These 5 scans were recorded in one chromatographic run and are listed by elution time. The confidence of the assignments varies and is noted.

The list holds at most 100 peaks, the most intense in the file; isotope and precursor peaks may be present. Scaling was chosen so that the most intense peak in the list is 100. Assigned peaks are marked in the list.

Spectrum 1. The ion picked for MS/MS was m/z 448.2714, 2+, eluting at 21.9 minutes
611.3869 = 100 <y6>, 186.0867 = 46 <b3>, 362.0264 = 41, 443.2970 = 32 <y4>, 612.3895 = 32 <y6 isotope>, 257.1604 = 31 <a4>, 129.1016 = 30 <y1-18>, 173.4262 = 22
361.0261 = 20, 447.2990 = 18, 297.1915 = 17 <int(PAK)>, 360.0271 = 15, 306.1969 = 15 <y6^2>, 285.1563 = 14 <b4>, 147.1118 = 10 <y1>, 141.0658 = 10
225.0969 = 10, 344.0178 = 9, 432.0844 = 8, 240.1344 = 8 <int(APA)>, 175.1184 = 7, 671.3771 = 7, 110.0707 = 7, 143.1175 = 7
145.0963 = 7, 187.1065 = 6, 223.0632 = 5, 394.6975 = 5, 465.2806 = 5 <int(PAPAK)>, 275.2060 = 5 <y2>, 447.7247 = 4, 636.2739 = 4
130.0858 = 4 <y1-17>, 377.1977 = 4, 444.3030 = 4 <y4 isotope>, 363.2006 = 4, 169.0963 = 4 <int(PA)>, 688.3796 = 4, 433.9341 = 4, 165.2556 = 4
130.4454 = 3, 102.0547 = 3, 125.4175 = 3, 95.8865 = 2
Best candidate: GGAVPAPAKK [high]
Share of listed intensity explained: 59%
Protein match: Uncharacterized protein (CLOSTASPAR_05516, C0D8B8)
Neutral mass: 894.528 Da
Order not shown by the fragments: G1-A3, P5-A6, P7-A8

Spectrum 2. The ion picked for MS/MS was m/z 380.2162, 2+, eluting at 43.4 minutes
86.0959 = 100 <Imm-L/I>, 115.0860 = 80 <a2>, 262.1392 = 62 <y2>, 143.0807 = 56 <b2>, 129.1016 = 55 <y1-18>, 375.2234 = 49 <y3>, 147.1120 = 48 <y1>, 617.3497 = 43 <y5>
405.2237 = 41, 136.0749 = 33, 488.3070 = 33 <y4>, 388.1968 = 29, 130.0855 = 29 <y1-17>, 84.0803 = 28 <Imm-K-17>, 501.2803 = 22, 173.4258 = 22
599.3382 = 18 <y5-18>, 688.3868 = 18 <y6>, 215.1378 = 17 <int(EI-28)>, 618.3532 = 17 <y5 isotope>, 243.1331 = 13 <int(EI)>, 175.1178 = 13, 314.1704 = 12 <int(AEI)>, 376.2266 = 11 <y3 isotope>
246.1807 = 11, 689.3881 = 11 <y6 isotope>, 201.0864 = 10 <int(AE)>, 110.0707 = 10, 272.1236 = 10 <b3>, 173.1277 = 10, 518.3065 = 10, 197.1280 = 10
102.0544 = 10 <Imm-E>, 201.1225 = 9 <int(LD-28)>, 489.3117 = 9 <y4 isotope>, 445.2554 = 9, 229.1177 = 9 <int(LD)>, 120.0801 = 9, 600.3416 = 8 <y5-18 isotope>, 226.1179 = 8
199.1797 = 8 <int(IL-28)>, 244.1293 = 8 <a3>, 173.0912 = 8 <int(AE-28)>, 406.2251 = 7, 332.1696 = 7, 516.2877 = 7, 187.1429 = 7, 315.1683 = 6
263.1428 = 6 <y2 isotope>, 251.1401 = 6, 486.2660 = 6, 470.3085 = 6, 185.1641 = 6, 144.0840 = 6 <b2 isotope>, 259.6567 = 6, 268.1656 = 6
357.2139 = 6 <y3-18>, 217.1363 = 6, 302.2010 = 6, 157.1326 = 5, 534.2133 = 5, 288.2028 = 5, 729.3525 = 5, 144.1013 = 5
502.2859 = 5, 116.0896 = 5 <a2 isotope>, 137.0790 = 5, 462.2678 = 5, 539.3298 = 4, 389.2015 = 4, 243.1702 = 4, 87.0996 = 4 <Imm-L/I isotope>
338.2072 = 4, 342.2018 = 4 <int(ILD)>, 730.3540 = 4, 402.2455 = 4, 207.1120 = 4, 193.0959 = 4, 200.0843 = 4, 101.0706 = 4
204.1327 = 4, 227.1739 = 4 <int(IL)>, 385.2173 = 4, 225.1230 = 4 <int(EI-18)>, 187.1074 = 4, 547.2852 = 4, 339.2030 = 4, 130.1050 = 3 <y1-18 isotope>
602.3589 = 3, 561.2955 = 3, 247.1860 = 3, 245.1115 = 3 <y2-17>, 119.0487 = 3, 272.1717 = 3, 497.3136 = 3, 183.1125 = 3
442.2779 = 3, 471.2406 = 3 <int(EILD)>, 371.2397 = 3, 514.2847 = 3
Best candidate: AAEILDK [high]
Share of listed intensity explained: 65%
Neutral mass: 758.418 Da
Order not shown by the fragments: none

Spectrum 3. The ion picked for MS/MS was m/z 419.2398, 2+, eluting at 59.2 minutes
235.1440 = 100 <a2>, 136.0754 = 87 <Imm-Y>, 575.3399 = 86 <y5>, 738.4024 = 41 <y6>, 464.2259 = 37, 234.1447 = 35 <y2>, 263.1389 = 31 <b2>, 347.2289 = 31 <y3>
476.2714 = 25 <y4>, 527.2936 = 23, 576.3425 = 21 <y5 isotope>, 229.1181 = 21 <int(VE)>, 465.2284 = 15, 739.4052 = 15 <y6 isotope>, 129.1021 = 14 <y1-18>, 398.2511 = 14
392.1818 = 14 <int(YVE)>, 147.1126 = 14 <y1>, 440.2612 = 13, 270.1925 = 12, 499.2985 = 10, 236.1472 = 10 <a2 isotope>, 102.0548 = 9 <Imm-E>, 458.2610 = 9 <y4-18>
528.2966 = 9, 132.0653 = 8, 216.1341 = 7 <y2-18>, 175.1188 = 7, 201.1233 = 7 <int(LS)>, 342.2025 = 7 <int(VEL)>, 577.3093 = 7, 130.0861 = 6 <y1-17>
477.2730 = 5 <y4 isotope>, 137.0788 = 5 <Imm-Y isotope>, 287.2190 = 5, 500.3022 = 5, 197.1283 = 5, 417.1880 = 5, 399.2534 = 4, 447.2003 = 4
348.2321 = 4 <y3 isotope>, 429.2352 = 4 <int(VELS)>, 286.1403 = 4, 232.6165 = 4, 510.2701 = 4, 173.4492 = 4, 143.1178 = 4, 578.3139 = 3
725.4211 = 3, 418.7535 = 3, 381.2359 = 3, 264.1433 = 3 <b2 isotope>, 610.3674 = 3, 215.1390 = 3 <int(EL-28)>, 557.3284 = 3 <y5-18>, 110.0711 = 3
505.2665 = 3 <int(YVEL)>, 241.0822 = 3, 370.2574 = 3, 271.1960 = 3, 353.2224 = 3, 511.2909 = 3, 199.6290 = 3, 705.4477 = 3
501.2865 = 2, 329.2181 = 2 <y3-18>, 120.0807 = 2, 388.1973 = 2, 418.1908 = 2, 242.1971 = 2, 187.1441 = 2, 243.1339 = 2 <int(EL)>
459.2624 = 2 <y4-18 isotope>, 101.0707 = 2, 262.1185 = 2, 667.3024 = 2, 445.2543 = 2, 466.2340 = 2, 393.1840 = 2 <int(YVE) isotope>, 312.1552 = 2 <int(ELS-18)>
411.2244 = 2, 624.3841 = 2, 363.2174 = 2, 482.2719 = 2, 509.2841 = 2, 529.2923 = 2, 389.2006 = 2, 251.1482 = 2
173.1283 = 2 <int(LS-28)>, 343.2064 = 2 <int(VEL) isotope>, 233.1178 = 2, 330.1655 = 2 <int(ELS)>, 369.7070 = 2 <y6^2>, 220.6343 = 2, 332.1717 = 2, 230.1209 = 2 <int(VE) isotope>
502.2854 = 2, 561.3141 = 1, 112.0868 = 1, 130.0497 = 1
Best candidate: VYVELSK [very high]
Share of listed intensity explained: 69%
Protein match: Glycine--tRNA ligase (glyQS, A0ABV2G217)
Neutral mass: 836.465 Da
Order not shown by the fragments: none

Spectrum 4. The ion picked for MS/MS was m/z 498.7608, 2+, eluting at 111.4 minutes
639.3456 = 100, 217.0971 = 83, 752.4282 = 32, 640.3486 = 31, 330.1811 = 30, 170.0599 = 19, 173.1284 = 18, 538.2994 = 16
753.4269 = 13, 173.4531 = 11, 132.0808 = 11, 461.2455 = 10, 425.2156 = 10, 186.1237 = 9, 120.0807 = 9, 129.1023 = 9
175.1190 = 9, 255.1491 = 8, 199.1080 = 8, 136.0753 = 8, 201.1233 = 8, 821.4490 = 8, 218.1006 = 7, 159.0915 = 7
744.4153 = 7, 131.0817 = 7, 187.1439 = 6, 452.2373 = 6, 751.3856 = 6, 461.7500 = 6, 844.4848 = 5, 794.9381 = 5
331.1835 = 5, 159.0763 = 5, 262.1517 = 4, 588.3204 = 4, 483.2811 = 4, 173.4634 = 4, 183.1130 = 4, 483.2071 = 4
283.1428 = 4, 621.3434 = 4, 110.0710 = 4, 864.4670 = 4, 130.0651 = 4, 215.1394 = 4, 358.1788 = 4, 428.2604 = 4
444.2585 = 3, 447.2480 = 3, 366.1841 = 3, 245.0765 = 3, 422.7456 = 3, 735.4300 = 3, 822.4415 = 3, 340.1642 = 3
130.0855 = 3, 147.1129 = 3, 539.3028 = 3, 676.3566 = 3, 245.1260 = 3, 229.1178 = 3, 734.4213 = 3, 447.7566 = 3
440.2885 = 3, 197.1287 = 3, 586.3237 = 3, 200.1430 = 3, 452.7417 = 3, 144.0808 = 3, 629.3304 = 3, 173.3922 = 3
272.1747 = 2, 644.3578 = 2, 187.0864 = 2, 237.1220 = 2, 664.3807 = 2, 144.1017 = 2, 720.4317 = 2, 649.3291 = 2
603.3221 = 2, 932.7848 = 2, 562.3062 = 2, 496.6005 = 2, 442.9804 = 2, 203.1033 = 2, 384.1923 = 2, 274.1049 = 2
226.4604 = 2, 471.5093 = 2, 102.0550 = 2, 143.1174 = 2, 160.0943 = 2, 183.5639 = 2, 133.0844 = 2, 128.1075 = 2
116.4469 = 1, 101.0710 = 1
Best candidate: no confident match
Neutral mass: 995.507 Da

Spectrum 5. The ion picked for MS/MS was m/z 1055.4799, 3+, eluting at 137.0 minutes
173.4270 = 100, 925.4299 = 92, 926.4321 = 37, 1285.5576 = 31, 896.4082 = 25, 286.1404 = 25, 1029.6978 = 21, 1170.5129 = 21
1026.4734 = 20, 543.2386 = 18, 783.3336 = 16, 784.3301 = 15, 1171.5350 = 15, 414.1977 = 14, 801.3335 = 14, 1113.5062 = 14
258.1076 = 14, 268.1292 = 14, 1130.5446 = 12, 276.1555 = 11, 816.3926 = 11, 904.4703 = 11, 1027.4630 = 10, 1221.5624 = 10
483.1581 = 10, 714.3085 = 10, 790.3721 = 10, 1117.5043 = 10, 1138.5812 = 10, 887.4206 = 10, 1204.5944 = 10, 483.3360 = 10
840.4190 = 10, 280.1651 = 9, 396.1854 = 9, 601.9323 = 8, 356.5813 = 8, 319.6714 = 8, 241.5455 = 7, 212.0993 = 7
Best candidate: no reliable match
Neutral mass: 3163.418 Da

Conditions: Recorded for this sample: material: cell lysate; treatment: vehicle (DMSO); time: 4 h. The protease used was trypsin. Spectrometer: Orbitrap Fusion.